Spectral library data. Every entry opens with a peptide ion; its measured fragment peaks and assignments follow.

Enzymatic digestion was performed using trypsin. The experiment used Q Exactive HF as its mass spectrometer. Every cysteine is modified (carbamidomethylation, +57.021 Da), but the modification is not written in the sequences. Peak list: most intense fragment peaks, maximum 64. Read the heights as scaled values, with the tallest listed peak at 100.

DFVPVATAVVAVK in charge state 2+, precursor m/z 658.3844
102.0551 <5.2>
110.0714 <11.5>
120.0809 <46.9> = Imm-F
129.1022 <15.6> = y1-18
130.0863 <11.0> = y1-17
136.0755 <23.2>
141.1021 <12.6>
147.1127 <22.6> = y1
159.0913 <9.1>
159.1125 <13.1>
169.0974 <10.4>
169.1334 <45.8> = int(VP-28)
175.1184 <10.0>
177.1020 <11.5>
187.1071 <11.5>
197.1283 <29.7> = int(VP)
200.1386 <5.7>
201.1228 <6.7>
205.0968 <5.4>
210.0251 <5.7>
213.0867 <21.8>
226.1186 <13.3>
228.1343 <5.2>
235.1073 <99.9> = a2
248.1600 <5.1>
263.1023 <100.0> = b2
268.1652 <13.0> = int(PVA)
284.1233 <16.1>
317.2176 <6.7> = y3
333.1922 <18.9>
360.1544 <9.2>
362.1711 <6.3> = b3
369.2133 <6.2> = int(PVAT)
390.2351 <5.2>
403.1947 <10.0>
416.2870 <10.1> = y4
422.2402 <5.8>
431.1891 <12.5>
440.2493 <9.3> = int(PVATA)
442.2645 <7.1>
477.8020 <30.6> = y10^2+
502.2325 <5.3>
504.2778 <7.7>
513.3034 <7.4>
515.3531 <5.0> = y5
539.3203 <15.8> = int(PVATAV)
559.2987 <16.6>
603.3454 <11.4>
610.3500 <4.9>
638.3845 <12.5>
687.4426 <12.1> = y7
709.4207 <14.1>
716.4296 <25.0>
758.4759 <43.5> = y8
808.4850 <4.9>
815.4965 <21.8>
857.5466 <14.0> = y9
886.5376 <15.4>
924.4382 <17.1>
954.5958 <57.8> = y10
1033.6039 <9.7>
1128.5238 <5.4>
1148.6257 <8.1>
1215.5417 <5.0>
Probability correct: 99%

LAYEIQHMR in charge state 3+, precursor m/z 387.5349
84.0450 <4.7> = Imm-E-18
84.0814 <9.9>
86.0970 <100.0> = Imm-L/I
92.0172 <1.6>
104.0531 <3.2> = Imm-M
110.0716 <9.8> = Imm-H
115.0212 <1.7>
120.0810 <20.2>
129.1023 <11.5>
130.0863 <4.5>
136.0759 <25.6> = Imm-Y
136.1115 <2.9>
143.1182 <7.0>
145.0318 <2.7>
147.1129 <10.6>
157.1338 <14.4> = a2
159.0763 <3.3>
160.0426 <9.4>
173.1285 <14.3>
175.1190 <24.7> = y1
177.0043 <6.7>
183.1122 <2.9>
185.0915 <3.8>
185.1287 <5.3> = b2
187.1443 <4.0>
192.0148 <16.4>
192.9991 <6.3>
197.1283 <1.8>
199.1804 <7.9>
201.1233 <19.8>
207.1127 <9.9>
208.9759 <11.1>
209.0412 <9.4>
210.0254 <1.7>
211.3939 <2.9>
213.0865 <1.7>
215.1387 <4.6>
223.9872 <1.7>
229.1173 <1.8>
231.1128 <3.3>
235.1077 <3.8>
244.1652 <2.6>
262.1409 <1.7>
265.1178 <4.7>
293.1130 <4.6>
355.0672 <3.8>
364.1477 <1.8>
370.0280 <8.3>
375.2231 <3.1>
403.2293 <2.9>
416.2601 <2.9>
442.7421 <1.8>
443.2216 <4.1> = y3
462.2550 <7.2>
474.2658 <1.7>
547.2961 <16.3>
561.2963 <8.8>
571.2808 <5.6> = y4
575.3388 <8.8>
589.3445 <4.0>
660.3652 <3.2>
676.3224 <9.1>
684.3640 <6.0> = y5
813.4025 <6.9> = y6
Probability correct: 99%

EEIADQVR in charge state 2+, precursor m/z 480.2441
70.0658 <12.2>
72.0815 <42.6> = Imm-V
74.0609 <3.7>
84.0452 <11.6> = Imm-E-18
84.0813 <15.5>
86.0971 <100.0> = Imm-L/I
101.0717 <4.4> = Imm-Q
102.0551 <8.2> = a1
104.0533 <11.5>
110.0716 <30.6>
115.0867 <7.9>
120.0809 <7.8>
129.0668 <1.7>
129.1024 <21.0>
130.0864 <7.8>
136.0756 <17.4>
143.0814 <1.8>
143.1181 <2.0>
147.1129 <15.5>
157.0974 <4.6>
157.1338 <8.8> = int(IA-28)
160.0428 <2.1>
169.0596 <1.9>
171.1134 <1.6>
173.1287 <4.9>
175.1197 <9.1> = y1
185.1287 <5.7> = int(IA)
185.1649 <5.0>
187.0714 <1.8> = int(AD)
187.1437 <1.9>
195.0906 <9.7>
199.1806 <4.8>
201.0882 <1.8>
201.1235 <4.5>
210.9859 <3.0>
211.0092 <2.2>
213.0877 <3.2>
215.1389 <3.9>
231.0965 <8.3> = a2
234.0977 <1.8>
241.0806 <7.3> = b2-18
244.0928 <2.1> = int(DQ)
252.1081 <1.9>
259.0926 <7.8> = b2
260.1966 <4.1>
274.1870 <3.9> = y2
309.1301 <4.5>
315.1301 <1.8> = int(ADQ)
326.1696 <3.6>
327.1310 <1.7>
354.1663 <5.3> = b3-18
366.1463 <1.7>
402.2468 <8.8> = y3
405.1635 <11.0>
423.1702 <3.3>
426.1942 <1.6>
434.1868 <1.8>
452.1998 <22.7>
462.1857 <18.3>
517.2726 <13.9> = y4
572.3019 <8.6>
588.3102 <25.6> = y5
673.3518 <2.1>
701.3938 <8.1> = y6
Probability correct: 99%

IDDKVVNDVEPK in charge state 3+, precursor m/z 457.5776
101.0712 <7.8>
102.0551 <7.1> = Imm-E
104.0530 <16.7>
110.0715 <21.7>
120.0808 <100.0>
129.1021 <75.6> = y1-18
130.0860 <15.9> = y1-17
136.0754 <31.4>
143.1178 <8.4>
147.1125 <33.8> = y1
157.1330 <14.8>
169.1330 <6.0>
172.1154 <14.5>
173.1279 <6.4>
175.1187 <15.8>
183.1125 <11.6>
185.1281 <5.3>
185.1640 <7.4>
187.1439 <8.9>
191.1176 <5.2>
197.1281 <7.5>
199.1800 <14.7>
200.1389 <8.9>
201.1227 <19.4> = a2
210.0250 <14.8>
211.0777 <5.3>
215.1381 <9.7>
217.0984 <13.1>
217.1359 <30.1>
221.1278 <6.4>
226.1180 <7.0>
226.1544 <8.6> = y2-18
229.1178 <9.8> = b2
233.1643 <20.6>
242.1495 <15.4>
244.1296 <5.9>
244.1649 <52.5> = y2
245.0917 <7.0>
249.1581 <7.8>
262.1176 <6.3>
284.1698 <6.6>
310.1763 <12.4>
342.1308 <9.8>
355.1968 <9.4> = y3-18
440.2132 <5.6>
466.2147 <6.0>
472.2737 <5.0> = y4
623.3104 <5.5>
629.3161 <6.5> = y11^2+
637.3105 <7.0>
651.2918 <10.2>
652.2968 <26.5>
668.2704 <9.7>
669.2755 <16.7>
670.2698 <6.9>
688.3776 <18.7>
701.3474 <7.2> = y6
715.4250 <5.0>
729.3076 <7.9>
782.3616 <8.3>
800.4174 <17.1> = y7
801.4365 <8.3>
816.4686 <6.8>
899.4729 <10.8> = y8
Probability correct: 99%

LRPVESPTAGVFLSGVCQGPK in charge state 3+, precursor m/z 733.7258
159.0913 <12.2>
169.1325 <9.8> = int(PV-28)
173.1278 <12.8> = int(LS-28)
175.1181 <13.8> = b3-18^2+
178.0521 <9.9>
197.1275 <9.7> = int(PV)
199.1794 <13.2>
201.1228 <18.9> = int(LS)
209.0910 <12.9>
210.0246 <16.5>
211.2900 <9.6>
215.1379 <9.2>
226.1180 <14.8>
227.1746 <14.3>
228.1331 <8.4> = int(AGV)
233.1647 <18.2> = int(FL-28)
235.1434 <8.3>
244.1639 <9.1> = y2
251.1483 <9.2>
253.1648 <8.6> = b2-17
261.1580 <13.0> = int(FL)
272.1700 <9.9>
300.1527 <12.5>
301.1874 <21.7> = y3
429.2444 <8.7> = y4
467.2569 <11.1> = b9-18^2+
504.7777 <36.0> = b10^2+
554.3196 <17.0> = b11^2+
554.8096 <10.6>
560.3021 <9.1>
589.2738 <26.8> = y5
595.3593 <8.4> = b5
673.3810 <9.5>
688.3375 <15.1> = y6
692.3632 <11.1>
745.3643 <64.3> = y7
752.3910 <9.9>
786.4642 <12.8>
812.4561 <15.9>
832.3953 <100.0> = y8
839.3670 <41.7>
840.3938 <11.6>
862.4625 <10.0> = b8-18
866.4243 <8.8>
875.3910 <16.9>
884.3902 <22.8>
923.4349 <29.5>
940.5219 <17.9>
945.4808 <36.9> = y9
951.5095 <11.8> = b9
974.4619 <10.6>
979.9747 <14.5>
983.4570 <14.4>
1008.5488 <73.9> = b10
1050.5212 <9.5>
1053.6058 <9.1>
1074.5402 <11.0> = y10-18
1079.6195 <21.0> = a11
1080.6036 <10.6>
1092.5500 <40.1> = y10
1107.6100 <51.2> = b11
1109.6017 <9.5>
1254.6749 <21.4> = b12
1255.6625 <11.9>
Probability correct: 99%